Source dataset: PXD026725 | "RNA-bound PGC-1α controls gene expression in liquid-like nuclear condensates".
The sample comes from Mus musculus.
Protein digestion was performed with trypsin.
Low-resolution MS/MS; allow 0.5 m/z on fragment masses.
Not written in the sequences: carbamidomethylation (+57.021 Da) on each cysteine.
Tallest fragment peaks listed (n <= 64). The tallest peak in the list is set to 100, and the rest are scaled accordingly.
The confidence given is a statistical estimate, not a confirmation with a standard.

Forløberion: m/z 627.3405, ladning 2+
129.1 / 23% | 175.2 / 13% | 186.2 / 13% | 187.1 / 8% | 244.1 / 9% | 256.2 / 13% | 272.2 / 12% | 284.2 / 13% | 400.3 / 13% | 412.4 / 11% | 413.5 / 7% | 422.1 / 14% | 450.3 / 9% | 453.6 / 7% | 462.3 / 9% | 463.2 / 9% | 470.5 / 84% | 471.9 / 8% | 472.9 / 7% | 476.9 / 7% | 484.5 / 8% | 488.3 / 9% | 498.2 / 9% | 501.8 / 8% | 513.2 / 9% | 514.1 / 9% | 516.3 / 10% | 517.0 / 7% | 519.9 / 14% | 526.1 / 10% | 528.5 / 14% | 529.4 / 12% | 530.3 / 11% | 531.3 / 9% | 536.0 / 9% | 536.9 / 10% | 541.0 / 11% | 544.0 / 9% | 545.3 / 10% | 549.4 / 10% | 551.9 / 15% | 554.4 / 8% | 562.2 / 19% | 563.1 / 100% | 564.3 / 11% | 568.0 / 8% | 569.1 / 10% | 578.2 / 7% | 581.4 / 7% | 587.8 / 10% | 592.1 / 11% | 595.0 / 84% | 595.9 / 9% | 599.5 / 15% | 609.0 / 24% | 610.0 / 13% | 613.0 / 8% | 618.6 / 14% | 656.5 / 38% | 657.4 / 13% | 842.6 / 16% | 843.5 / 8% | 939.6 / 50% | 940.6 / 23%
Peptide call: AGGEPWGAKKPR
P(correct): 0.99
Molecular formula: C56H88N18O15; Theoretical neutral mass: 1252.6677 Da; Mass error: -1.0 ppm; Share of listed intensity explained: 37%; Bond coverage: 11 of 11; Protein match: Cell cycle and apoptosis regulator protein 2 (Ccar2, Q8VDP4); Location: 207-218; Organism: Mus musculus; Residues whose order the peaks leave open: none
Fragment matches:
129.1 / 23% (b2) | 175.2 / 13% (y1) | 186.2 / 13% (b3) | 187.1 / 8% (unassigned) | 244.1 / 9% (unassigned) | 256.2 / 13% (unassigned) | 272.2 / 12% (y2) | 284.2 / 13% (unassigned) | 400.3 / 13% (y3) | 412.4 / 11% (b5) | 413.5 / 7% (unassigned) | 422.1 / 14% (unassigned) | 450.3 / 9% (unassigned) | 453.6 / 7% (unassigned) | 462.3 / 9% (unassigned) | 463.2 / 9% (unassigned) | 470.5 / 84% (y8²⁺) | 471.9 / 8% (unassigned) | 472.9 / 7% (unassigned) | 476.9 / 7% (unassigned) | 484.5 / 8% (unassigned) | 488.3 / 9% (unassigned) | 498.2 / 9% (unassigned) | 501.8 / 8% (unassigned) | 513.2 / 9% (unassigned) | 514.1 / 9% (unassigned) | 516.3 / 10% (unassigned) | 517.0 / 7% (unassigned) | 519.9 / 14% (unassigned) | 526.1 / 10% (unassigned) | 528.5 / 14% (y4) | 529.4 / 12% (unassigned) | 530.3 / 11% (unassigned) | 531.3 / 9% (unassigned) | 536.0 / 9% (unassigned) | 536.9 / 10% (unassigned) | 541.0 / 11% (unassigned) | 544.0 / 9% (unassigned) | 545.3 / 10% (unassigned) | 549.4 / 10% (unassigned) | 551.9 / 15% (unassigned) | 554.4 / 8% (unassigned) | 562.2 / 19% (unassigned) | 563.1 / 100% (unassigned) | 564.3 / 11% (unassigned) | 568.0 / 8% (unassigned) | 569.1 / 10% (unassigned) | 578.2 / 7% (unassigned) | 581.4 / 7% (unassigned) | 587.8 / 10% (unassigned) | 592.1 / 11% (y11²⁺) | 595.0 / 84% (unassigned) | 595.9 / 9% (unassigned) | 599.5 / 15% (y5) | 609.0 / 24% (unassigned) | 610.0 / 13% (unassigned) | 613.0 / 8% (unassigned) | 618.6 / 14% (precursor-H2O²⁺) | 656.5 / 38% (y6) | 657.4 / 13% (y6+i) | 842.6 / 16% (y7) | 843.5 / 8% (y7+i) | 939.6 / 50% (y8) | 940.6 / 23% (y8+i)